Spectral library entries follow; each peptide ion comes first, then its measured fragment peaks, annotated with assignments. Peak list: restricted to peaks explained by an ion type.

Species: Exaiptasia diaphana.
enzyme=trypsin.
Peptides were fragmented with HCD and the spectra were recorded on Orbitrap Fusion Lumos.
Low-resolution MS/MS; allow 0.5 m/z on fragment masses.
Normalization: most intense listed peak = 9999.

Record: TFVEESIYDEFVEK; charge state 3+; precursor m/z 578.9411
120.30 ... 3734 "F immonium"
129.29 ... 2042 "y1-H2O"
136.26 ... 9999 "Y immonium"
147.23 ... 1618 "y1"
221.24 ... 3464 "a2"
249.28 ... 2777 "b2"
258.22 ... 1804 "y2-H2O"
276.27 ... 2096 "y2"
375.33 ... 2055 "y3"
465.32 ... 1816 "y7 2+"
477.39 ... 1652 "b4"
522.40 ... 2487 "y4"
633.42 ... 1349 "y5-H2O"
651.42 ... 2959 "y5"
652.40 ... 1473 "y5 M+1"
675.38 ... 1888 "b6-H2O"
693.43 ... 1392 "b6"
766.40 ... 6526 "y6"
767.43 ... 3283 "y6 M+1"
929.51 ... 7501 "y7"
930.47 ... 4877 "y7 M+1"
P(correct): 99%

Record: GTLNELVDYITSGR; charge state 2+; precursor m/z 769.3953
136.14 ... 3768 "Y immonium"
159.16 ... 2239 "b2"
175.15 ... 2250 "y1"
215.23 ... 2452 "y2-NH3"
244.21 ... 3472 "a3"
254.14 ... 2328 "b3-H2O"
369.26 ... 2284 "b4-NH3"
420.28 ... 2582 "y4"
533.34 ... 2534 "y5"
696.43 ... 5681 "y6"
811.48 ... 9185 "y7"
812.46 ... 3808 "y7 M+1"
910.51 ... 9999 "y8"
911.48 ... 5660 "y8 M+1"
1023.62 ... 6334 "y9"
1024.59 ... 4129 "y9 M+1"
1152.64 ... 3254 "y10"
1153.67 ... 2159 "y10 M+1"
1266.69 ... 2469 "y11"
P(correct): 99%